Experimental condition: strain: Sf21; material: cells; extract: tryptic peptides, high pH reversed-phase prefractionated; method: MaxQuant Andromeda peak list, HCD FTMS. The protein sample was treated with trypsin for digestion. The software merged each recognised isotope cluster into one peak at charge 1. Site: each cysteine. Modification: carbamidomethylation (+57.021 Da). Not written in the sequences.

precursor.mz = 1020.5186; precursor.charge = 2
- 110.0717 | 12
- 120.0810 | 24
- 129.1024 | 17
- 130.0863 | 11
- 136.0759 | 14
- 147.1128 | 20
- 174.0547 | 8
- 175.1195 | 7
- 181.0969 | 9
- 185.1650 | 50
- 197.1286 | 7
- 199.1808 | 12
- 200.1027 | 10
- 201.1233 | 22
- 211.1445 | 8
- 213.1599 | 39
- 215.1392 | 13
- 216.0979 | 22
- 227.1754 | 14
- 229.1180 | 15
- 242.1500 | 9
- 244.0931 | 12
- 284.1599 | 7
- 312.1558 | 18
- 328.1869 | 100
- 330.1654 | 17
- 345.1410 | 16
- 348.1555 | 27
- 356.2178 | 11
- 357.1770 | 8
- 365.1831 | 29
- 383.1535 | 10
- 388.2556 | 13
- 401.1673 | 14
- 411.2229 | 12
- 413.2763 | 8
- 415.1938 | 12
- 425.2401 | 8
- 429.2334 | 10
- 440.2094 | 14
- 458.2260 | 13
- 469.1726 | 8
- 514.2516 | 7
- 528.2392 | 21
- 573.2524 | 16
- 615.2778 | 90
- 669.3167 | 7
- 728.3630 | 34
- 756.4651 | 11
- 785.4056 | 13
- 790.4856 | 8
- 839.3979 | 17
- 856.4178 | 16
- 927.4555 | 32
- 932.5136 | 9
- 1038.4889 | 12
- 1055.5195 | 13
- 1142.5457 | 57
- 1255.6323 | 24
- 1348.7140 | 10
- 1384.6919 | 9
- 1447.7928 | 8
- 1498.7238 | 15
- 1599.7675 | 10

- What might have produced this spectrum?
  IVDLTNEISQAQISYW(+31.99)K
Est. probability: 90%
Other possibilities: nothing close

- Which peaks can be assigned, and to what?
  147.1128 y1, 365.1831 y2, 528.2392 y3, 615.2778 y4, 728.3630 y5, 856.4178 y6, 927.4555 y7, 1055.5195 y8, 1142.5457 y9, 1255.6323 y10, 1384.6919 y11, 1498.7238 y12, 1599.7675 y13, 213.1599 b2, 328.1869 b3, 785.4056 b7, 129.1024 y1-H2O, 130.0863 y1-NH3, 348.1555 y2-NH3, 839.3979 y6-NH3, 1038.4889 y8-NH3, 185.1650 a2, 197.1286 internal-LT-H2O, 200.1027 internal-QA, 201.1233 internal-IS, 215.1392 internal-LT, 216.0979 internal-TN, 229.1180 internal-DL, 242.1500 internal-QI, 244.0931 internal-NE, 312.1558 internal-DLT-H2O, 330.1654 internal-DLT, 345.1410 internal-TNE, 357.1770 internal-NEI, 415.1938 internal-SQAQ, 429.2334 internal-VDLT, 458.2260 internal-LTNE, 469.1726 internal-SYW(+31.99), 136.0759 immonium Y

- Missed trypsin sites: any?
  Zero missed sites.

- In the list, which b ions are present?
  b2, b3 and b7.